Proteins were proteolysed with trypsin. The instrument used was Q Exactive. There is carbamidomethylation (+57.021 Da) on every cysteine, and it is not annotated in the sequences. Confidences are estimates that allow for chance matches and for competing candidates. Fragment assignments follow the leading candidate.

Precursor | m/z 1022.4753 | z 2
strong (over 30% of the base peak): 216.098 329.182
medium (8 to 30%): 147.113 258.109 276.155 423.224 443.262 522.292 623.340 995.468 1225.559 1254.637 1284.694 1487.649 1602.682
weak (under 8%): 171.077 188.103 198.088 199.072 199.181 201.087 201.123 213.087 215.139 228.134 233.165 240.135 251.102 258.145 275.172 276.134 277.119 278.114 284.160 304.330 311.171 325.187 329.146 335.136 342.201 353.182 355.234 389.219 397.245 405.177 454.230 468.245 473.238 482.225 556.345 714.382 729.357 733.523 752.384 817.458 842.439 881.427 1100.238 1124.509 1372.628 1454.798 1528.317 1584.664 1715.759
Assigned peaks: 147.113: y1, 276.155: y2, 423.224: y3, 522.292: y4, 623.340: y5, 752.384: y6, 881.427: y7, 995.468: y8, 1124.509: y9, 1225.559: y10, 1372.628: y11, 1487.649: y12, 1602.682: y13, 1715.759: y14, 216.098: b2, 329.182: b3, 258.145: y2-H2O, 1584.664: y13-H2O, 198.088: b2-H2O, 199.072: b2-NH3, 311.171: b3-H2O, 188.103: a2, 201.123: internal-TV, 228.134: internal-NL, 277.119: internal-FE, 342.201: internal-LLD
Top hit: TNLLDDFTENEETVFEK - 99%
Formula: C89H134N20O35
Matched intensity: 64%
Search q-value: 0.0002
Precursor neutral mass: 2042.936 Da